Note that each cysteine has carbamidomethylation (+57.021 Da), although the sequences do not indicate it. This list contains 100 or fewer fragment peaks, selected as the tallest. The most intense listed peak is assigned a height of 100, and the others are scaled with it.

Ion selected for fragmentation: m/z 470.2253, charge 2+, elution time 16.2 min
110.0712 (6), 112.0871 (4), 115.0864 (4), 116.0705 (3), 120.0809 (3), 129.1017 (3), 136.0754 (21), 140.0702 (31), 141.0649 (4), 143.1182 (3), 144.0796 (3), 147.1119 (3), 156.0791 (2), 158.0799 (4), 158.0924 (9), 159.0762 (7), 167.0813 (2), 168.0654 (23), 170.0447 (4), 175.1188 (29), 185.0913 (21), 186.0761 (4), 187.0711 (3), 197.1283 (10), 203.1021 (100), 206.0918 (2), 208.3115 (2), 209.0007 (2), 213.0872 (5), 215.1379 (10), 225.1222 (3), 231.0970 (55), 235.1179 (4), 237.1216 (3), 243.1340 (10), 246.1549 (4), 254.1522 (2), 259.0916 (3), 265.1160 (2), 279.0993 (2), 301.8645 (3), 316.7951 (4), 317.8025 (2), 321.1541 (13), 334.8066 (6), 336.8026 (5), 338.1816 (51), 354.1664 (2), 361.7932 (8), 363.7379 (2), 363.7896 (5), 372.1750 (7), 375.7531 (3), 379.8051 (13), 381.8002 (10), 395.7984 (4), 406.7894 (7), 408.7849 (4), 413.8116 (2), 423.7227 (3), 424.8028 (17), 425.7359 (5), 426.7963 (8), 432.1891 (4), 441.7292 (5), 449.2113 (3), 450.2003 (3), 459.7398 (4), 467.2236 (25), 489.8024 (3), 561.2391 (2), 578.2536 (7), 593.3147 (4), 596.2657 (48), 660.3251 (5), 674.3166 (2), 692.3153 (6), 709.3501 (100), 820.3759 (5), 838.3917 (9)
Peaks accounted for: [(175.1188, "y1"), (338.1816, "y2"), (467.2236, "y3"), (596.2657, "y4"), (709.3501, "y5"), (838.3917, "y6"), (231.0970, "b2"), (158.0924, "y1-NH3"), (321.1541, "y2-NH3"), (449.2113, "y3-H2O"), (450.2003, "y3-NH3"), (578.2536, "y4-H2O"), (820.3759, "y6-H2O"), (213.0872, "b2-H2O"), (203.1021, "a2"), (215.1379, "EL-CO internal"), (225.1222, "EL-H2O internal"), (243.1340, "EL internal"), (259.0916, "EE internal"), (354.1664, "ELE-H2O internal"), (372.1750, "ELE internal"), (112.0871, "imm(R-NH3)"), (136.0754, "imm(Y)")]
Best match: TELEEYR
Confidence in the match: 99%
Alternative assignments: -
Elemental formula: C40H62N10O16 | Precursor mass error: +1.6 ppm | Explained intensity: 63% | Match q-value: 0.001 | Neutral mass: 938.436 Da | Residues the ladder does not order: none

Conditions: The protease used was trypsin. The spectra come from Q Exactive, and fragmentation was by HCD.